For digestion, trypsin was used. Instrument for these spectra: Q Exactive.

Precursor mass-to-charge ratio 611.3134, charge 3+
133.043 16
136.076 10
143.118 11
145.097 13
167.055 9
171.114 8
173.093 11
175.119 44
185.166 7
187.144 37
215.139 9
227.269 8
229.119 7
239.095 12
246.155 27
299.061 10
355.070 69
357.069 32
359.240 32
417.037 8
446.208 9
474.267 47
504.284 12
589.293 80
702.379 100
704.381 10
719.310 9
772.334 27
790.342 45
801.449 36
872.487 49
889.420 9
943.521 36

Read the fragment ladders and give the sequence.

The precursor is at m/z 611.3134, its charge is 3+, and its neutral mass is 1830.918 Da.

y series (read from the C-terminus; start 19.018, water plus a proton):
y1 175.119: +156.101 = R
y2 246.155: +71.036 = A
y3 359.240: +113.085 = L/I
y4 474.267: +115.027 = D
y5 589.293: +115.026 = D
y6 702.379: +113.086 = L/I
y7 801.449: +99.070 = V
y8 872.487: +71.038 = A
y9 943.521: +71.034 = A
Intact peptide (MH+) less the final y ion: 888.40 = a gap, left open

b ladder from the N-terminus, baseline proton = 1.007:
b2 173.093: +172.086 = possibly A + T
b4 446.208: +273.115 = possibly C(+57.02) + L/I, or S + W
b? 719.310: +273.102 = possibly C(+57.02) + L/I, or S + W
b? 790.342: +71.032 = A
b? 889.420: +99.078 = V

Reading, N- to C-terminus: {172.086}{273.115}{273.102}AVAAVLDDLAR (unresolved stretches are given as masses). Leu and Ile weigh the same, so both are written L.

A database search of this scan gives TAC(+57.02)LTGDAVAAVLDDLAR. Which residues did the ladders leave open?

TA accounts for the 172.086 gap (calc. 172.085).
C(+57.02)L accounts for the 273.115 gap (calc. 273.115).
TGD accounts for the 273.102 gap (calc. 273.096).
Total: 1830.915 Da calculated, 1830.918 Da from the precursor.

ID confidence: 0.99
Fragment assignments: y1 (175.119) | y2 (246.155) | y3 (359.240) | y4 (474.267) | y5 (589.293) | y6 (702.379) | y7 (801.449) | y8 (872.487) | y9 (943.521) | b2 (173.093) | b4 (446.208) | b7 (719.310) | b8 (790.342) | b9 (889.420) | b8-H2O (772.334) | a2 (145.097) | int(AV-CO) (143.118) | int(AV) (171.114) | int(LT-CO) (187.144) | int(LT) (215.139) | int(LD) (229.119) | immonium C(cam) (133.043)